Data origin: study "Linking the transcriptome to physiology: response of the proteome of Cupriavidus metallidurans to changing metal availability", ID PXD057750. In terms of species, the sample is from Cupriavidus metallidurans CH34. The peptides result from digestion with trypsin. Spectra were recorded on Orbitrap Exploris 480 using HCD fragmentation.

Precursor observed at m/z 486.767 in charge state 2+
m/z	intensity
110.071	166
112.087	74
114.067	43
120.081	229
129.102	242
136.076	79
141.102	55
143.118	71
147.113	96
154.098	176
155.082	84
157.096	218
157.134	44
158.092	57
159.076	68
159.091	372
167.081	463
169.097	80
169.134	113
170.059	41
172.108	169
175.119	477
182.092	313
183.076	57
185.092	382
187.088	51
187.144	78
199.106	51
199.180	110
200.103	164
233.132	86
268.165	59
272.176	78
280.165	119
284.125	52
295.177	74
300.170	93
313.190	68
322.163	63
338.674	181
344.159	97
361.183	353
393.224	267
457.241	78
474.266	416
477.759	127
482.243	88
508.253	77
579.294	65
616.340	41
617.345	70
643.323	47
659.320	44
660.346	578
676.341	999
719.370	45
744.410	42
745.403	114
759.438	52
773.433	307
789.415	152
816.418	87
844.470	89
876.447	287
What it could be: {"QAIWLGER": "99%"}
Modifications: none; Formula: C44H69N13O12; Explained intensity: 41%; Cleavages seen: 6 of 7; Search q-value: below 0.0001; Protein's organism: Cupriavidus metallidurans; Neutral mass: 971.519 Da; Order not fixed by the main ion series: G6-E7
Interpreted peaks:
175.119 y1
361.183 y3
474.266 y4
660.346 y5
773.433 y6
844.470 y7
200.103 b2
313.190 b3
158.092 y1-17
344.159 y3-17
457.241 y4-17
643.323 y5-17
322.163 y5-17(2+)
182.092 b2-18
183.076 b2-17
295.177 b3-18
482.243 b4-17
172.108 a2
477.759 precursor-18(2+)
112.087 imm. R-17
159.091 imm. W